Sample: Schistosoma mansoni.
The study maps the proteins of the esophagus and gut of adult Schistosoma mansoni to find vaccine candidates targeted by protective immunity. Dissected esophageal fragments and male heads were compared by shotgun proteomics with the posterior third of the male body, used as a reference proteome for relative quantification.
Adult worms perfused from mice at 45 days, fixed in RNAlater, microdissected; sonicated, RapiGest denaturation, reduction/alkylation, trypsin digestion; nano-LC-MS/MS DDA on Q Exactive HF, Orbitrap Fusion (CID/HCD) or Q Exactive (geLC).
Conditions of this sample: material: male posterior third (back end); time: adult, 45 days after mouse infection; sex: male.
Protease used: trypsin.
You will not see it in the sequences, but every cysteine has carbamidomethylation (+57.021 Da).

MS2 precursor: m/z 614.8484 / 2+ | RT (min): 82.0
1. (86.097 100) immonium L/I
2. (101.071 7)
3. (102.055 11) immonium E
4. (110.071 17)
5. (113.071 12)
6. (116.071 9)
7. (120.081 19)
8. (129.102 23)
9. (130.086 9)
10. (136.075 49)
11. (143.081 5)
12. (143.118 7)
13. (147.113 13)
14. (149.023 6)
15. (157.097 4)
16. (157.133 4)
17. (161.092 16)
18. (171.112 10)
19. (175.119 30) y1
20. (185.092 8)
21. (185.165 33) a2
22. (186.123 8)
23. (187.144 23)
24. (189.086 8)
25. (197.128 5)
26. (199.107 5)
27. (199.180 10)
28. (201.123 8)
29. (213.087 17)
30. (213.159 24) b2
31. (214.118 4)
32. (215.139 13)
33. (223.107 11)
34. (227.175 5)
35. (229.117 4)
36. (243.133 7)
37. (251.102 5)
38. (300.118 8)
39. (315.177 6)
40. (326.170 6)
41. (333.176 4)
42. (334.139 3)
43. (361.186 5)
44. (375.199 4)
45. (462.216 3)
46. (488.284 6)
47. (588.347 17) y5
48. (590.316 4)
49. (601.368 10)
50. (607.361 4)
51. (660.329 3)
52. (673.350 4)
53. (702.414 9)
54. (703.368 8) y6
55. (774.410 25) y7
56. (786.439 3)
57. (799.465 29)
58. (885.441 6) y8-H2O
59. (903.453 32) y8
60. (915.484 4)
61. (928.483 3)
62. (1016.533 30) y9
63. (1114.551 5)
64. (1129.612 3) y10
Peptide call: VLIEADNSLVR
Posterior probability: 0.99
Other possibilities: none found
Formula: C53H93N15O18
Theoretical neutral mass: 1227.6823 Da
Matched intensity: 40%
Protein match: Dipeptidyl peptidase 3 (G4VG40)
Location: 574-584
Measured neutral mass: 1227.682 Da